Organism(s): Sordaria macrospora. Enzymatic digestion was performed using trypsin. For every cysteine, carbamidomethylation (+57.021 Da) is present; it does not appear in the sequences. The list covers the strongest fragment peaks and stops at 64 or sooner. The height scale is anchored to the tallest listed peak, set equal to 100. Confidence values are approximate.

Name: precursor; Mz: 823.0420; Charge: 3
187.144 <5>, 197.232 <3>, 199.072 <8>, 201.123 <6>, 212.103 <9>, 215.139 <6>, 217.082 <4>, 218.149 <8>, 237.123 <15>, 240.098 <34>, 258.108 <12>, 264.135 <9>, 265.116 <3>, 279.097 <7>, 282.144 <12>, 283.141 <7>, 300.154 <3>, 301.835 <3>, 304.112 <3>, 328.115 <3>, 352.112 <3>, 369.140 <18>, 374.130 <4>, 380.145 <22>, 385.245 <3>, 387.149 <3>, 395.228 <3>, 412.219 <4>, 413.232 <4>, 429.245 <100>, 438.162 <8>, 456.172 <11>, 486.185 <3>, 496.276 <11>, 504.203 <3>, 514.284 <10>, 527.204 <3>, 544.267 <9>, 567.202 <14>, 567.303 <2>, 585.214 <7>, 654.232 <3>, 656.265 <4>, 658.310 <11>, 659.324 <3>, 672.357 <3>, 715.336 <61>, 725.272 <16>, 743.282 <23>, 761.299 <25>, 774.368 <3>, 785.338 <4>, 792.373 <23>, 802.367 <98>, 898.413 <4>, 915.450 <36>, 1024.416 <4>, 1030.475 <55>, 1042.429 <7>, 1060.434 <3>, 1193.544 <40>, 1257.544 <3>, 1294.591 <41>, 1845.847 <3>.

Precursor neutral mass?
Take the m/z, subtract 1.00728, multiply what remains by 3, and you get 2466.104 Da.

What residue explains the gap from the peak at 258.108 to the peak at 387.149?
The gap equals 129.041 and corresponds to glutamate (E), which has a residue mass of 129.043.

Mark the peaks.
- 218.149: y(2) +AK
- 429.245: y(4) +PN
- 544.267: y(5) +D
- 658.310: y(6) +N
- 715.336: y(7) +G
- 802.367: y(8) +S
- 915.450: y(9) +I
- 1030.475: y(10) +D
- 1193.544: y(11) +Y
- 1294.591: y(12) +T
- 258.108: b(2) +EQ
- 387.149: b(3) +E
- 761.299: b(7)
- 1060.434: b(10) +PTT
- 201.123: y(2)-NH3
- 412.219: y(4)-NH3
- 785.338: y(8)-NH3
- 898.413: y(9)-NH3
- 240.098: b(2)-H2O
- 369.140: b(3)-H2O
- 456.172: b(4)-H2O
- 585.214: b(5)-H2O
- 743.282: b(7)-H2O
- 1042.429: b(10)-H2O
- 1257.544: b(12)-NH3
- 187.144: TI-CO internal
- 199.072: ES-H2O internal
- 212.103: PN internal
- 215.139: TI internal
- 217.082: ES internal
- 237.123: TY-CO internal
- 265.116: TY internal
- 279.097: YD internal
- 282.144: PTT-H2O internal
- 283.141: PNA internal
- 300.154: PTT internal
- 304.112: SES internal
- 374.130: SGND internal
- 380.145: TYD internal
- 514.284: PTTIT internal

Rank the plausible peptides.
EQESESAPTTITYDISGNDPNAK (prob. 0.99)

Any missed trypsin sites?
The peptide contains none.

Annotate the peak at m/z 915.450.
That peak, m/z 915.450, is y(9): the last 9 residues (ISGNDPNAK), charge 1+.

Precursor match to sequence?
The error is +0.3 ppm, given a calculated m/z of 823.0418.

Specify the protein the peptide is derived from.
Superoxide dismutase [Cu-Zn] (SMACR_05035, A0A8S9A5J0), residues 21 to 43.